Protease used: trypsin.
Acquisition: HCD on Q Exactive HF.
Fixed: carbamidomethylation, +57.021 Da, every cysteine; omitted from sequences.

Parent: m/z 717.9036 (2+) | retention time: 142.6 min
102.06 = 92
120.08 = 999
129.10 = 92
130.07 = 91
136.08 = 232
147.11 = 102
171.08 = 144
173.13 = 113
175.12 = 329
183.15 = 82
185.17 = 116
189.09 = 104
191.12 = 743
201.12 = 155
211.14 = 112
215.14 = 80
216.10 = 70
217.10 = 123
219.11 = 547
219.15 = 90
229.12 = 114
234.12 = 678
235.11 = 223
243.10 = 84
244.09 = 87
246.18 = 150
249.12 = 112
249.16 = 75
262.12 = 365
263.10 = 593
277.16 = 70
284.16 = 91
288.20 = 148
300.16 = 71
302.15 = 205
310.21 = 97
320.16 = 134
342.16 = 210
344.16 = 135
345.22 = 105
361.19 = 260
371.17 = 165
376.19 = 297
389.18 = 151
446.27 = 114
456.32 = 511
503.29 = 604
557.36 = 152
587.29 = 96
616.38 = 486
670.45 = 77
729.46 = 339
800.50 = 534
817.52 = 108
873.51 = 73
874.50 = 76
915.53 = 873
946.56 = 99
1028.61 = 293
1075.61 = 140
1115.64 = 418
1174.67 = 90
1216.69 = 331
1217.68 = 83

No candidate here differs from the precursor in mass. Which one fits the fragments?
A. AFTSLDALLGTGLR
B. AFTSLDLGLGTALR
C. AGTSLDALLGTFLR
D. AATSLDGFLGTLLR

Option A. b and y ion matches: 14 for A, 9 for B, 3 for C and 2 for D.

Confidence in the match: very strong
Interpreted peaks:
ion	m/z
imm. F	120.08
y9	915.53
a2	191.12
y5	503.29
b2	219.11
y8	800.50
y6	616.38
y11	1115.64
y7	729.46
y12	1216.69
y1	175.12
y10	1028.61
b3-H2O	302.15
internal-SL	201.12
b4-H2O	389.18
y2	288.20
internal-TS-H2O	171.08
b3	320.16
y4	446.27
internal-LD	229.12
internal-SL-CO	173.13
internal-FT	249.12
y3	345.22
internal-TS	189.09
internal-LDA	300.16
internal-GTG	216.10